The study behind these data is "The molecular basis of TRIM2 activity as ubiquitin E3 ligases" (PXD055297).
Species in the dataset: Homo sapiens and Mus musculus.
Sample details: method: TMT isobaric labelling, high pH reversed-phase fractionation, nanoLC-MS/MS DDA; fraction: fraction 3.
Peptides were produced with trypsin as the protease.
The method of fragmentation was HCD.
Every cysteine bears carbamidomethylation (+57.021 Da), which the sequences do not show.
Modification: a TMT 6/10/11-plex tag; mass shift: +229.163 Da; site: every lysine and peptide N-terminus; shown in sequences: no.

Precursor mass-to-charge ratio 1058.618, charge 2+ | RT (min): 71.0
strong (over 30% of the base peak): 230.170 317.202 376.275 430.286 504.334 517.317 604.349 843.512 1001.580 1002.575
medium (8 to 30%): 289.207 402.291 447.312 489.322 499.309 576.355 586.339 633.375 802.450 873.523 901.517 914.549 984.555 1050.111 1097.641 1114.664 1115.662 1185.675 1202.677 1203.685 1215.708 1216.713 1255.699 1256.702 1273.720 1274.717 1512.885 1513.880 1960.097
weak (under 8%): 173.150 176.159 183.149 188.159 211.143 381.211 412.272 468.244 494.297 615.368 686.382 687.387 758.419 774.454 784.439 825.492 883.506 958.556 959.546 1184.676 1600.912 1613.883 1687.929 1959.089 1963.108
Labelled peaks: 376.275 (y1 +K), 447.312 (y2 +A), 504.334 (y3 +G), 633.375 (y4 +E), 843.512 (y6 +PL), 914.549 (y7 +A), 1001.580 (y8 +S), 1114.664 (y9 +L), 1215.708 (y10 +T), 1512.885 (y13 +PTV), 317.202 (b1 +S), 430.286 (b2 +L), 517.317 (b3 +S), 604.349 (b4 +S), 802.450 (b6 +PT), 901.517 (b7 +V), 1202.677 (b10 +TLS), 1273.720 (b11 +A), 615.368 (y4-H2O), 412.272 (b2-H2O), 499.309 (b3-H2O), 586.339 (b4-H2O), 784.439 (b6-H2O), 883.506 (b7-H2O), 984.555 (b8-H2O), 1097.641 (b9-H2O), 1184.676 (b10-H2O), 1255.699 (b11-H2O), 289.207 (a1), 402.291 (a2), 489.322 (a3), 576.355 (a4), 774.454 (a6), 873.523 (a7), 1050.111 (p-NH3^2+), 183.149 (int. PL-CO), 211.143 (int. PL), 468.244 (int. PLEGA), 230.170 (tag ion), 1185.675 (b10-H2O iso1), 1203.685 (b10 iso1), 1216.713 (y10 iso1), 1256.702 (b11-H2O iso1)
Sequence: SLSSPTVTLSAPLEGAK
Posterior probability: 0.99
Could also be: none found
Formula: C88[13C]8H164N20[15N]2O30
Theoretical neutral mass: 2115.2193 Da
Explained intensity: 82%
Bond coverage: 14 of 16
Order not fixed by the main ion series: P5-T6, P12-L13